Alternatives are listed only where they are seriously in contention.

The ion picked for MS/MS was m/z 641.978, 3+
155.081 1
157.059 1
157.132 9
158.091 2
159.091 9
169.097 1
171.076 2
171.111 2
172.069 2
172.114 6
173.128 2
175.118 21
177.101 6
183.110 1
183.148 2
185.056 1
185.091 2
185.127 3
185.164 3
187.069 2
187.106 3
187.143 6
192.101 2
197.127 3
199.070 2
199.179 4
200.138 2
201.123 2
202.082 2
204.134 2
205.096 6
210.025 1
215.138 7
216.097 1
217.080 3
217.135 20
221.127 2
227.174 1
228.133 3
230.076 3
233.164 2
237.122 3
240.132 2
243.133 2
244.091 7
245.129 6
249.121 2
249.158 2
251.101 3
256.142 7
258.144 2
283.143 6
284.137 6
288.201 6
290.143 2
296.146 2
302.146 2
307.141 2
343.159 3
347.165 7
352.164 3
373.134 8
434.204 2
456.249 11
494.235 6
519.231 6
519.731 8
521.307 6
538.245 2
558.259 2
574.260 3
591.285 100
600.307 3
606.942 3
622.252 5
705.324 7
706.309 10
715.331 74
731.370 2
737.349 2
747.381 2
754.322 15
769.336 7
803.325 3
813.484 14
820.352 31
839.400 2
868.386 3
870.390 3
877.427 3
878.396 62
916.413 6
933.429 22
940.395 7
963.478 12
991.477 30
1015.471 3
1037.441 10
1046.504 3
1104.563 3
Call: RALDSGDYLLNDPFGDR
Assignment confidence: very strong, 99%
Mods: none | Chemical formula: C83H126N24O29 | Explained intensity: 63% | Measured neutral mass: 1922.912 Da | Order taken from the database: R1-D4, S5-G6
Fragment annotation: {"internal AL-CO": 157.132, "y1-NH3": 158.091, "y1": 175.118, "internal FG-CO": 177.101, "internal AL": 185.127, "internal LL-CO": 199.179, "internal LN-CO": 200.138, "internal ND-CO": 202.082, "internal FG": 205.096, "internal LL": 227.174, "internal LN": 228.133, "internal ND": 230.076, "internal PF": 245.129, "y2": 290.143, "y5^2": 296.146, "internal PFG": 302.146, "internal LND": 343.159, "y3": 347.165, "b4": 456.249, "y4": 494.235, "y5-NH3": 574.260, "y5": 591.285, "b6": 600.307, "y6": 706.309, "b7": 715.331, "y7-NH3": 803.325, "y7": 820.352, "b8": 878.396, "y8-NH3": 916.413, "y8": 933.429, "a9": 963.478, "b9": 991.477, "b10": 1104.563}

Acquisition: The peptides result from digestion with trypsin. Which instrument? Q Exactive.